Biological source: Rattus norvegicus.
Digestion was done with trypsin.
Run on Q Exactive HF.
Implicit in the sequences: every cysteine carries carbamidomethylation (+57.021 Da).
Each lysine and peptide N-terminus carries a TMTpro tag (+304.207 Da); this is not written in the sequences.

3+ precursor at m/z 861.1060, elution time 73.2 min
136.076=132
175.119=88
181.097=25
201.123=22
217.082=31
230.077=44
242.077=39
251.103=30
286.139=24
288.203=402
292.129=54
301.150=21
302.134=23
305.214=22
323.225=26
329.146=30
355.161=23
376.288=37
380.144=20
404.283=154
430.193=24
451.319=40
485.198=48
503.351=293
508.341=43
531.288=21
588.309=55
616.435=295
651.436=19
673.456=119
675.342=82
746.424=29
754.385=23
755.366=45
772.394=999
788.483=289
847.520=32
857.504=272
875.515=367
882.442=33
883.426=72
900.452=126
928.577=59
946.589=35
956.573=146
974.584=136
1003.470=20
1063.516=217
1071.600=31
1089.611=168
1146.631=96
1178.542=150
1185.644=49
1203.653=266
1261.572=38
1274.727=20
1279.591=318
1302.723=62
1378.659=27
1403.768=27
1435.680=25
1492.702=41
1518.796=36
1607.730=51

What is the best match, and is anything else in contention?
VVLGDSVDGGVTDYQPSGGADIR (prob. 0.99)

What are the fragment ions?
- imm Y, 136.076
- y1+, 175.119
- int VT, 201.123
- int TD, 217.082
- int DGG, 230.077
- int LGD, 286.139
- y2+, 288.203
- int YQ, 292.129
- int DSV, 302.134
- tag ion, 305.214
- int VDGG, 329.146
- a1+, 376.288
- int TDY, 380.144
- b1+, 404.283
- int PSGGAD, 485.198
- b2+, 503.351
- y5+, 531.288
- y6+, 588.309
- b3+, 616.435
- b4+, 673.456
- y7+, 675.342
- y8-H2O+, 754.385
- y8-NH3+, 755.366
- y8+, 772.394
- b5+, 788.483
- a6+, 847.520
- b6-H2O+, 857.504
- b6+, 875.515
- y9-H2O+, 882.442
- y9-NH3+, 883.426
- y9+, 900.452
- a7+, 946.589
- b7-H2O+, 956.573
- b7+, 974.584
- y10+, 1063.516
- b8-H2O+, 1071.600
- b8+, 1089.611
- b9+, 1146.631
- y11+, 1178.542
- b10-H2O+, 1185.644
- b10+, 1203.653
- y12-H2O+, 1261.572
- a11+, 1274.727
- y12+, 1279.591
- b11+, 1302.723
- y13+, 1378.659
- b12+, 1403.768
- y14+, 1435.680
- y15+, 1492.702
- b13+, 1518.796
- y16+, 1607.730